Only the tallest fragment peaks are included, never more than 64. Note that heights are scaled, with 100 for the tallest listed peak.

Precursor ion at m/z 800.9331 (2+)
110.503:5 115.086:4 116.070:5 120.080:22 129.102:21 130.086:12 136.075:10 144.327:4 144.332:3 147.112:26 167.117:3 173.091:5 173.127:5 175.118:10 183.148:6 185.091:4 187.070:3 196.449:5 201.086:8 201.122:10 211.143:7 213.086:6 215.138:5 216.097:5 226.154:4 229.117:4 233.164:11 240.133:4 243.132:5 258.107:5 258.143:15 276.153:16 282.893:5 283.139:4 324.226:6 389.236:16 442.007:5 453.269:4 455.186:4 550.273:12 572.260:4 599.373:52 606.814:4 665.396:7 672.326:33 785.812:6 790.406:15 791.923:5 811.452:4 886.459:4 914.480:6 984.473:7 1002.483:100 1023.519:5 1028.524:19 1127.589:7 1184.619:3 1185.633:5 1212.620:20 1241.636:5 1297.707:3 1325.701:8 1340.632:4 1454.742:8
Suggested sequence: EVIRYEPDPLLEK - confident, 99%
Share of listed intensity explained: 65%
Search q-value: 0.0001
Source protein: Envoplakin a (evpla, A0A671YGU6)
Location: 1289-1301
Taxon: Sparus aurata
Neutral mass: 1599.852 Da
Order not shown by the fragments: E1-V2, I3-E6, P7-D8
Matched peaks: {"y1-H2O": 129.10, "y1-NH3": 130.09, "immonium Y": 136.08, "y1": 147.11, "int PL-CO": 183.15, "int PD-CO": 185.09, "a2": 201.12, "int PL": 211.14, "int PD": 213.09, "int LE-CO": 215.14, "b2": 229.12, "int LE": 243.13, "y2-H2O": 258.14, "y2": 276.15, "int PLL": 324.23, "y3": 389.24, "int PLLE": 453.27, "b9(2+)": 550.27, "y5": 599.37, "b10(2+)": 606.81, "b6": 790.41, "precursor-H2O(2+)": 791.92, "y7": 811.45, "b8-H2O": 984.47, "b8": 1002.48, "a10": 1184.62, "a10+i": 1185.63, "b10": 1212.62, "y10-H2O": 1241.64, "a11": 1297.71, "b11": 1325.70, "b12": 1454.74}

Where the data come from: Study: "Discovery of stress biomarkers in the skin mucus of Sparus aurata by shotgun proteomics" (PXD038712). The sample was sourced from Sparus aurata. The sample: material: skin mucus; treatment: hypoxia. Digested with trypsin. Instrument = Q Exactive.